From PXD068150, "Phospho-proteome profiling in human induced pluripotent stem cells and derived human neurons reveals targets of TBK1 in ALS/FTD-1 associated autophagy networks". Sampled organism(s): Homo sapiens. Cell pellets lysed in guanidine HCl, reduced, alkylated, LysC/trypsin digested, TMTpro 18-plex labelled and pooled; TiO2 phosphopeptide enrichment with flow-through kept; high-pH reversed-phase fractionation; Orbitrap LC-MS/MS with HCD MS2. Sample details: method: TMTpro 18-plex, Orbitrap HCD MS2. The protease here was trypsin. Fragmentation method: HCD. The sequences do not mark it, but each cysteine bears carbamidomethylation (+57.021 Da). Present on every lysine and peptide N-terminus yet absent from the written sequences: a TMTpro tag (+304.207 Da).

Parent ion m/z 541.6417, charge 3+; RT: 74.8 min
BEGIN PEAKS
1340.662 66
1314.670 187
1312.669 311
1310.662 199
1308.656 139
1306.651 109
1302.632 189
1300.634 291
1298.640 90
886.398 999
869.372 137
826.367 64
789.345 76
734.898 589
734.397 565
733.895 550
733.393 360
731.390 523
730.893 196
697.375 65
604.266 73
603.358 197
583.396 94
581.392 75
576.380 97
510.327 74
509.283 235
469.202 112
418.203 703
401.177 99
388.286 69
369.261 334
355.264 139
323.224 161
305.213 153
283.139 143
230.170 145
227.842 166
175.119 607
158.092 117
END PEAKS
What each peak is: y1 +R = 175.119; y3 +NE = 418.203; y5 +AD = 604.266; y7 +GQ = 789.345; y8 +P = 886.398; b1++ +K = 369.261; b4++ +PGQ = 510.327; b6++ +AD = 603.358; y1-NH3 = 158.092; y3-NH3 = 401.177; y8-NH3 = 869.372; int(PGQ) = 283.139; int(PGQAD) = 469.202; cleaved tag = 305.213
Sequences that fit:
#1 KPGQADNER	almost certain
Modifications: only the fixed ones
Chemical formula: C56[13C]14H117N17[15N]4O22
Share of listed intensity explained: 40%
Bonds covered: 5 of 8
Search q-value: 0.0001
Protein: Midasin (MDN1, Q9NU22)
Position in protein: 5100-5108
Organism: Homo sapiens
Neutral mass: 1621.903 Da
Residues whose order the peaks leave open: G3-Q4, A5-D6, N7-E8